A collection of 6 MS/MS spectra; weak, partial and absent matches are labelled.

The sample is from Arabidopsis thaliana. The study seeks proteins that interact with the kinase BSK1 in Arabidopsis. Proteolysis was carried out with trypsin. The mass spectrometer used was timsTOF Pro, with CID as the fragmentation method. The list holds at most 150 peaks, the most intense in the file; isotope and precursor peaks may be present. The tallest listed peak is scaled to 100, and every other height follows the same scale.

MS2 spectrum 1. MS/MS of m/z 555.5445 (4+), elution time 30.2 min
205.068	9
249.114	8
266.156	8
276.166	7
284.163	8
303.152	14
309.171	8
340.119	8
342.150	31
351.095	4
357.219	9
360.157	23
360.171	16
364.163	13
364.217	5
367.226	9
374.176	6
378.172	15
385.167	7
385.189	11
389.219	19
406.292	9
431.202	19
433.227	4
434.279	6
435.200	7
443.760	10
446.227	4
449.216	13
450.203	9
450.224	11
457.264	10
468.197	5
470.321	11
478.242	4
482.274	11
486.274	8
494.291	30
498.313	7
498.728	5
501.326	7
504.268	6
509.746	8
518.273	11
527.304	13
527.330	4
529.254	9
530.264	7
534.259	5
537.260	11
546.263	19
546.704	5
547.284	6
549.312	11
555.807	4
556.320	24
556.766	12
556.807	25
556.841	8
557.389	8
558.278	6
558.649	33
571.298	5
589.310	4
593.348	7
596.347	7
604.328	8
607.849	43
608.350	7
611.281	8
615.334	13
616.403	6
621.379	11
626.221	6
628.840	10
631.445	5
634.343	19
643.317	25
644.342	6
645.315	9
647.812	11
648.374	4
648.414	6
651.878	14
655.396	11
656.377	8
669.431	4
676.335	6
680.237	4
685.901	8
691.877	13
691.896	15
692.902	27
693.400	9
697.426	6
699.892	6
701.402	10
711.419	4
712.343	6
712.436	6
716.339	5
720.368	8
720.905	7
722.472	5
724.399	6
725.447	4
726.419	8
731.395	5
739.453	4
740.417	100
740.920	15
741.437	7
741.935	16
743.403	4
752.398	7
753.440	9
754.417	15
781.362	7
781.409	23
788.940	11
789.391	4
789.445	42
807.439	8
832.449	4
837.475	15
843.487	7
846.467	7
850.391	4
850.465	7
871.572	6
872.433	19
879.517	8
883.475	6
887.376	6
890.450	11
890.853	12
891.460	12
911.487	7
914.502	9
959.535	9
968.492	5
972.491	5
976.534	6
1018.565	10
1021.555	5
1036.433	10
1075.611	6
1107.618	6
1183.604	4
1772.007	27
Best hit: EFTAPPPPPAPVKEEKVEEK (confidence 0.90)
Formula: C102H159N23O32
Calculated mass: 2218.1522 Da
Mass error: -1.5 ppm
Share of listed intensity explained: 26%
Measured neutral mass: 2218.149 Da
Matched peaks:
internal APP	266.156
internal VKE	357.219
b3-H2O	360.157
b3	378.172
b4-H2O	431.202
internal PPPPP	486.274
y4	504.268
b5	546.263
y15+++	558.649
y10++	607.849
y10++ isotope	608.350
b6	643.317
y12++	691.896
y13++	740.417
y13++ isotope	740.920
y6-H2O	743.403
y14++	788.940
y15++	837.475
y7	890.450
y7 isotope	891.460
y8	1018.565

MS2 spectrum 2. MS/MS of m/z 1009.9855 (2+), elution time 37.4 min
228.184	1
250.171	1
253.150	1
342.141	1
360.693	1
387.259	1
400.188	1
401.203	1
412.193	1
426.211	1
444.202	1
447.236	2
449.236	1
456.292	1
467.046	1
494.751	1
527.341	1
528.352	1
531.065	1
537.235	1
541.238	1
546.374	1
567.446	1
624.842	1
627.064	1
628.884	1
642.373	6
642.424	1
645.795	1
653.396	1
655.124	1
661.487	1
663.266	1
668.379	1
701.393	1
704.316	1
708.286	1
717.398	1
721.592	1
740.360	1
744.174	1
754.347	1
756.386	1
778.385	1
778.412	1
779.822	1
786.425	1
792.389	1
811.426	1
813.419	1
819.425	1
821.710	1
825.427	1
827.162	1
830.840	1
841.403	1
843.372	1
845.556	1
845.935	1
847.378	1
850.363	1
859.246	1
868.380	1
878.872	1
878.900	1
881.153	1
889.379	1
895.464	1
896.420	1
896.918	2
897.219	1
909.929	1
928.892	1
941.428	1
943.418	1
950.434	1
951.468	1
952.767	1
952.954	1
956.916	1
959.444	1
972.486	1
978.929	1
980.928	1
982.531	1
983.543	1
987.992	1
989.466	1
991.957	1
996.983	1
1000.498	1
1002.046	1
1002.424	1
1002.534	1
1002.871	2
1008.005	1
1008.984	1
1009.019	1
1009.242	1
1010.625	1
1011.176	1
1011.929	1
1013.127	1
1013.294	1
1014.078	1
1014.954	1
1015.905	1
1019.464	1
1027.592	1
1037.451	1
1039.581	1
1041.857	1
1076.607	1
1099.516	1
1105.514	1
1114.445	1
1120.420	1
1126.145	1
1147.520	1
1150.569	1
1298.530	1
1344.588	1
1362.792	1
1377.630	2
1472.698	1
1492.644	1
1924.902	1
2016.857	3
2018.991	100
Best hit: KVWLDPNEGSDISMANSR (confidence 0.60); another sequence or form (confidence 0.40)
Measured neutral mass: 2017.956 Da
Matched peaks:
y4	447.236
b4	527.341
b5	642.373
y7	778.385
y10-H2O	1019.464
y10	1037.451
y13	1377.630
y14	1492.644

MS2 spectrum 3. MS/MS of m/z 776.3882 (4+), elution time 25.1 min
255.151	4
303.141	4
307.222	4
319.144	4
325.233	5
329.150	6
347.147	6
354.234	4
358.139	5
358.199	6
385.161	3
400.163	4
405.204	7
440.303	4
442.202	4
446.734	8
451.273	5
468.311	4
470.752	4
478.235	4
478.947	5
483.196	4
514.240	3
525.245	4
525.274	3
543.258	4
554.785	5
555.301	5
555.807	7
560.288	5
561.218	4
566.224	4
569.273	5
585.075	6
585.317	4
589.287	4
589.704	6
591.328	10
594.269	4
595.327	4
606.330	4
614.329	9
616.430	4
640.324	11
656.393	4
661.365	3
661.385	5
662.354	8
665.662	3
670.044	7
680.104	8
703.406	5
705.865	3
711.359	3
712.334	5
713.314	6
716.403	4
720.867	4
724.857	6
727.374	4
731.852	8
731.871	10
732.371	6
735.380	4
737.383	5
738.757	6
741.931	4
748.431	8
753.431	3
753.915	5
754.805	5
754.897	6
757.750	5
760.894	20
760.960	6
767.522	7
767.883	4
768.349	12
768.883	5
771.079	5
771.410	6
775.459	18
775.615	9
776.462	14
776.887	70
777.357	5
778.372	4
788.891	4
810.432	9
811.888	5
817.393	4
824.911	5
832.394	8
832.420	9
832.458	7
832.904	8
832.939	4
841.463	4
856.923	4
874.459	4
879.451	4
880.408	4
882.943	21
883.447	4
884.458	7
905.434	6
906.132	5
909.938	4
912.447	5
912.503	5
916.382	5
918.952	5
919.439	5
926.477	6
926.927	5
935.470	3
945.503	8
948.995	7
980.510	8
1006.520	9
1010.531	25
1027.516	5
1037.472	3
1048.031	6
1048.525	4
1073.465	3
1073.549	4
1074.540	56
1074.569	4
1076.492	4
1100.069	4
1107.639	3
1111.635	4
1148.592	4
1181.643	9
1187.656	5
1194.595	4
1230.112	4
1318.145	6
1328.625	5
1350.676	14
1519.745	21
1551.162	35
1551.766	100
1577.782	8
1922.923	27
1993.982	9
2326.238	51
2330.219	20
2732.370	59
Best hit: LASVPSGGGGGVAVASATSGGGGGGGASAAESKKEEK (confidence 0.90)
Formula: C126H212N40O51
Calculated mass: 3101.5225 Da
Mass error: +0.4 ppm
Share of listed intensity explained: 17%
Measured neutral mass: 3101.524 Da
Matched peaks:
y3	405.204
y5	661.385
y16++	731.852
y6	748.431
y18++	788.891
y19++	832.394
y20++	882.943
y20++ isotope	883.447
y21-NH3++	909.938
b13	1010.531
y25-H2O++	1073.549
y32++	1318.145
y17	1519.745
y22	1922.923
y23	1993.982
y33	2732.370

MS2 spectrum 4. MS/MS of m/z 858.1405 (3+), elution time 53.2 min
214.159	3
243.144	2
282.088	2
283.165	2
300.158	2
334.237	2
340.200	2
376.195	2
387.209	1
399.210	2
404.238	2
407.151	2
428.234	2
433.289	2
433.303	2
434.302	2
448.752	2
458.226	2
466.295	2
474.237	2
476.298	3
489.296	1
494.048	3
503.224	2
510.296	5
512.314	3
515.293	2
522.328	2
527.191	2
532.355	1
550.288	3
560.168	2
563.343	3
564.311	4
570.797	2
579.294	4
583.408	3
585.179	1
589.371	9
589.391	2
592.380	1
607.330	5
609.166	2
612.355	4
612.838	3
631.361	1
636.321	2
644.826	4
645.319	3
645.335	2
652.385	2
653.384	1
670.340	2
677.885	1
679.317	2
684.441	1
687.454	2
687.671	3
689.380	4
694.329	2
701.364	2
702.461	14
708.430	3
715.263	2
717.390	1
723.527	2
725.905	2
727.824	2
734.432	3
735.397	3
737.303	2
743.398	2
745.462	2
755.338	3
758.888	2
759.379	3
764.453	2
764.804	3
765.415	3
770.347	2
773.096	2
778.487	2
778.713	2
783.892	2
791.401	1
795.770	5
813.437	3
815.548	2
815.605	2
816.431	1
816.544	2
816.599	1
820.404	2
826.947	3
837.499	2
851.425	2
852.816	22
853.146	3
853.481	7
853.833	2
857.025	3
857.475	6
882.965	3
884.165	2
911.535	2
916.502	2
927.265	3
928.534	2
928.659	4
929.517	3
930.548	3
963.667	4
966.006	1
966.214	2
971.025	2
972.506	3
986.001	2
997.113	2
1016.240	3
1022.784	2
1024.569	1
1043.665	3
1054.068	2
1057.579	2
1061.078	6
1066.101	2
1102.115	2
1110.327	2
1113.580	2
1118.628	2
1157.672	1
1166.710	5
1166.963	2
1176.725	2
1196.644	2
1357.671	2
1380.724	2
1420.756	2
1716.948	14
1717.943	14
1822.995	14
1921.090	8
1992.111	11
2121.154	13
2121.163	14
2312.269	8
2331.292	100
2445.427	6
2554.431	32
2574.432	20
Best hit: QIPIEAVFQKDEMIDIIGVTKGK (confidence 0.90)
Formula: C116H194N28O35S
Calculated mass: 2571.3982 Da
Mass error: +0.6 ppm
Share of listed intensity explained: 33%
Measured neutral mass: 2571.400 Da
Matched peaks:
a2	214.159
internal EAV	300.158
y4	433.289
internal PIEAV	510.296
y10++	522.328
y5	532.355
b5-NH3	564.311
y6	589.371
b6	652.385
b6 isotope	653.384
y7-H2O	684.441
y13-NH3++	701.364
y7	702.461
y14-NH3++	765.415
b14-NH3++	813.437
y8	815.548
y10	1043.665
y19++	1061.078
y11-NH3	1157.672
b12-H2O	1380.724
y17	1921.090
y18	1992.111
y19	2121.154
y21	2331.292

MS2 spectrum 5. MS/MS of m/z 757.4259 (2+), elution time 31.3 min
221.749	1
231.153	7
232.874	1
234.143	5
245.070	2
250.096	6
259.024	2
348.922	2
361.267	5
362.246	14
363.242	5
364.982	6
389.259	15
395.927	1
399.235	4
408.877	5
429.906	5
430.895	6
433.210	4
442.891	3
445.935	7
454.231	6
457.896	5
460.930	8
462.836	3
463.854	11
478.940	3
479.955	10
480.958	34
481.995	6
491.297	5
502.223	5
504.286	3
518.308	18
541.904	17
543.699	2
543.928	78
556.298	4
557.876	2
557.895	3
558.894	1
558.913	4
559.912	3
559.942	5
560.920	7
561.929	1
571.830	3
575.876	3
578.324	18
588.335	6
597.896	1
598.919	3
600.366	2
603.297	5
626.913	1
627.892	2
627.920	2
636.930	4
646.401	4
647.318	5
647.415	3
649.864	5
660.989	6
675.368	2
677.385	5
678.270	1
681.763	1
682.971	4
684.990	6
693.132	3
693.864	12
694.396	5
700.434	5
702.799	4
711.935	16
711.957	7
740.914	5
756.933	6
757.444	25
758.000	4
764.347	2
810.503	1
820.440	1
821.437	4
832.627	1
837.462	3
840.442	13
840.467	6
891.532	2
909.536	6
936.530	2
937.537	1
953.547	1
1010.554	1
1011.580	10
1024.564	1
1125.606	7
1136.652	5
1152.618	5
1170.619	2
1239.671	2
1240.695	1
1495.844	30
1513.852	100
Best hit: KFLDGIYVSEKSK (confidence 0.90)
Formula: C70H112N16O21
Calculated mass: 1512.8188 Da
Mass error: +12.2 ppm
Share of listed intensity explained: 28%
Measured neutral mass: 1512.837 Da
Matched peaks:
y2	234.143
a3	361.267
y3	362.246
b3	389.259
y4	491.297
b4	504.286
y5	578.324
b12-H2O++	675.368
y6	677.385
b7-NH3	820.440
b7	837.462
y7	840.442
b8	936.530
b8 isotope	937.537
y8	953.547
y9	1010.554
y10	1125.606
b10	1152.618
prec	1513.852

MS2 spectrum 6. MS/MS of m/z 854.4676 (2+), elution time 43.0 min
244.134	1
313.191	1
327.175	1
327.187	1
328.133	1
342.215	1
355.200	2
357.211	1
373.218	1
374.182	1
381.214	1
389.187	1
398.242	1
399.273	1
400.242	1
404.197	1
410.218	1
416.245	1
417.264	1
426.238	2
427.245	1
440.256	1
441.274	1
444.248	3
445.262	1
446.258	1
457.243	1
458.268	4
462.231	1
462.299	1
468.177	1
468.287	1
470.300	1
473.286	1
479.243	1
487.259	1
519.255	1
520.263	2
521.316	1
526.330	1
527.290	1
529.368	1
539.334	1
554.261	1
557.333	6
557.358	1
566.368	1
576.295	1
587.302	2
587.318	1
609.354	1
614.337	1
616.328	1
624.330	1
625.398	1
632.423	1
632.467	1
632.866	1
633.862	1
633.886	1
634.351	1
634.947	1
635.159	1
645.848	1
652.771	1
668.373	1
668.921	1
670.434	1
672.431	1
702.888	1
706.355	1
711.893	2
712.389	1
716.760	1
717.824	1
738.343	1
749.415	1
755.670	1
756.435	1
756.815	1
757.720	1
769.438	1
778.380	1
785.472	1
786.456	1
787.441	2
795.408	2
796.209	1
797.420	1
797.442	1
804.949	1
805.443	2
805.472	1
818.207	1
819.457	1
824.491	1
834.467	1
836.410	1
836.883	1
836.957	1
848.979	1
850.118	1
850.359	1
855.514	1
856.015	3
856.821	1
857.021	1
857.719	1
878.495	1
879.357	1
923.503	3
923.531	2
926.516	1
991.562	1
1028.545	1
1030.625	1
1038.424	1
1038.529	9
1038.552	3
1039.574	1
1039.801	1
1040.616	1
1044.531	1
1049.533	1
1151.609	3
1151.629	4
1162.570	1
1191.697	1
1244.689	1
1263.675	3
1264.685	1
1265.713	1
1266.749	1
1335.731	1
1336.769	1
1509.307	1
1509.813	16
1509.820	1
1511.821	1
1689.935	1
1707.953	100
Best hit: VVSSAIIDKYIGESAR (confidence 0.99)
Formula: C75H126N20O25
Calculated mass: 1706.9203 Da
Mass error: +0.2 ppm
Share of listed intensity explained: 25%
Measured neutral mass: 1706.921 Da
Matched peaks:
b4-H2O	355.200
b4	373.218
b5-H2O	426.238
b5	444.248
y4	462.231
internal IIDK	470.300
y5	519.255
b6	557.333
y6-H2O	614.337
y11-NH3++	624.330
y12++	668.373
y13-H2O++	702.888
y13++	711.893
y13++ isotope	712.389
y7-NH3	778.380
y7	795.408
y15++	804.949
y8	923.503
y9	1038.529
y10	1151.609
y12	1335.731
y14	1509.813